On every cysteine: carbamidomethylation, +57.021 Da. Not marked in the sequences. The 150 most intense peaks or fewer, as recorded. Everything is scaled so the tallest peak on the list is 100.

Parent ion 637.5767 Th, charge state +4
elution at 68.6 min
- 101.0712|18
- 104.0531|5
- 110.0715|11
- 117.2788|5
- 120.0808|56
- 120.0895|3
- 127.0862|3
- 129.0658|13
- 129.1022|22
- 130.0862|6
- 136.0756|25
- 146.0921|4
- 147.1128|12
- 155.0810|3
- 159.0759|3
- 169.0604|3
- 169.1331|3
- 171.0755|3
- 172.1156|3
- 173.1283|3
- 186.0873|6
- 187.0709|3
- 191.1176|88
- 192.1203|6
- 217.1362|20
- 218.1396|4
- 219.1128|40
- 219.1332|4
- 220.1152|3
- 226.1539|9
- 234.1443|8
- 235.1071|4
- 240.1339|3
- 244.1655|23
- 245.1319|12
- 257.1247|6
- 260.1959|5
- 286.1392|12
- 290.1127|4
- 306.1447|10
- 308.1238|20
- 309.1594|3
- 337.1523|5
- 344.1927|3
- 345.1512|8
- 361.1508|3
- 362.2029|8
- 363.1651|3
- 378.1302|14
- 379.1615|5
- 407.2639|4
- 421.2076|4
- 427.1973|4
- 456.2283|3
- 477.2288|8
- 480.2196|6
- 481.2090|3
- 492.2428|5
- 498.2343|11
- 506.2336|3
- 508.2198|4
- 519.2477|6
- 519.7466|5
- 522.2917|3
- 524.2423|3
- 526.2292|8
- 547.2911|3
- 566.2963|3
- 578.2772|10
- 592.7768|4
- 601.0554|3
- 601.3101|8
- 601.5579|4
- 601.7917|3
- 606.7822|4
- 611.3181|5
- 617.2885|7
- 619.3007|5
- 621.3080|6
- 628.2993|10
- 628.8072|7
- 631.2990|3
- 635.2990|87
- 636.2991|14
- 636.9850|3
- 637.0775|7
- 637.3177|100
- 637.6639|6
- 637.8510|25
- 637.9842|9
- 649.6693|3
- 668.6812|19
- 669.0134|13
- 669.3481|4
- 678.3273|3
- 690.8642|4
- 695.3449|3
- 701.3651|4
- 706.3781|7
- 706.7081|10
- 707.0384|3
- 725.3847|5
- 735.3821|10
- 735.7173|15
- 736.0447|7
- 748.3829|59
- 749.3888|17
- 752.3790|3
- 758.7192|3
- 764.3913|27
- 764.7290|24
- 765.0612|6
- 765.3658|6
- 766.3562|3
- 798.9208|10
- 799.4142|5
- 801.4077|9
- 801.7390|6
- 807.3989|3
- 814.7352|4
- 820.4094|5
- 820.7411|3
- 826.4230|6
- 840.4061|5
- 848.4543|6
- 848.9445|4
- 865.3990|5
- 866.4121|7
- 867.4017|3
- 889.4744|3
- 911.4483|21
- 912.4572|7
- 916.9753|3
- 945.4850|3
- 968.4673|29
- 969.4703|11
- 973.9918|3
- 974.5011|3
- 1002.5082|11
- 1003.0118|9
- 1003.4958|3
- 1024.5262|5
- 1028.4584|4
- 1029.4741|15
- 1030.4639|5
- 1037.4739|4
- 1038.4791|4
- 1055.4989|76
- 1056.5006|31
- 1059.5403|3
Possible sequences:
1. AGQSSLGGGHVSERTVIADGSLSHPK - 0.99
Modifications: none | Elemental formula: C106H175N35O38 | Precursor mass error: -2.4 ppm | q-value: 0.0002 | Observed mass: 2546.278 Da
Interpreted peaks: 101.0712 (a2), 110.0715 (immonium H), 129.0658 (b2), 129.1022 (y1-H2O), 130.0862 (y1-NH3), 147.1128 (y1), 191.1176 (y3^2), 226.1539 (y2-H2O), 244.1655 (y2), 257.1247 (b3), 456.2283 (y9^2), 649.6693 (y19^3), 668.6812 (y20^3), 669.0134 (y20^3 M+1), 669.3481 (y20^3 M+2), 706.3781 (y21^3), 706.7081 (y21^3 M+1), 707.0384 (y21^3 M+2), 725.3847 (y7), 735.3821 (y22^3), 735.7173 (y22^3 M+1), 764.3913 (y23^3), 764.7290 (y23^3 M+1), 765.0612 (y23^3 M+2), 798.9208 (y15^2), 840.4061 (y8), 848.4543 (y16^2), 911.4483 (y9), 912.4572 (y9 M+1), 916.9753 (y17^2), 945.4850 (y18^2), 973.9918 (y19^2), 974.5011 (y19^2 M+1), 1002.5082 (y20^2), 1003.0118 (y20^2 M+1), 1024.5262 (y10)

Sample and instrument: Biological source: Homo sapiens. Conditions of this sample: material: brain; extract: sarkosyl-insoluble fraction; method: label-free LC-MS/MS, Q Exactive Plus. The protease used was trypsin. Fragmentation: HCD.